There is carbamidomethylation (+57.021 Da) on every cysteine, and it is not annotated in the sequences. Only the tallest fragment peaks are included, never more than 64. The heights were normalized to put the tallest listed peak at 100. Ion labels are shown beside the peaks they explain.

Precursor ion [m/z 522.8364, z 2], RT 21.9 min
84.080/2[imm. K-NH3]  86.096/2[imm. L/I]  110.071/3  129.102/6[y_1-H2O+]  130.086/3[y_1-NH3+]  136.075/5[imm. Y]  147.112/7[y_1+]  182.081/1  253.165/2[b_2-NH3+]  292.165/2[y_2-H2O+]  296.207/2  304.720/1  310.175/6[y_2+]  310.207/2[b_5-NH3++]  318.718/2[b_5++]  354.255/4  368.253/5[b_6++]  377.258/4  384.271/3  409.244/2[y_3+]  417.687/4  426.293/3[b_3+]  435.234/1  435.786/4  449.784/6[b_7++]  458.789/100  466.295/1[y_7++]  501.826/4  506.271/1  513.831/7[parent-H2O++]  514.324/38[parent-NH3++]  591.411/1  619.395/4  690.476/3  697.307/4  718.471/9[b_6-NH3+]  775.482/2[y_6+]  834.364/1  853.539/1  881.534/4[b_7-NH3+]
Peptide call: LRRPIVYK (99%)
PTMs: none
Molecular formula: C49H85N15O10
Error: -2.0 ppm
Explained intensity: 44%
Backbone bonds with an ion: 6 of 7
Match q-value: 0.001
Residues the ladder does not order: P4-I5

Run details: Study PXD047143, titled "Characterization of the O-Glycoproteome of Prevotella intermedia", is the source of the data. Origin (species): Prevotella intermedia ATCC 25611 = DSM 20706. Prevotella intermedia was fractionated into membrane, soluble, detergent-extracted inner membrane and outer membrane vesicle samples to characterise its O-glycoproteome. Some membrane and vesicle samples were partially deglycosylated with trifluoromethanesulfonic acid. Proteins were separated by SDS-PAGE into 12 gel segments, digested and analysed by LC-MS/MS. Sample details: strain: ATCC 25611. The digest was prepared with trypsin. The experiment used Orbitrap Fusion Lumos as its mass spectrometer.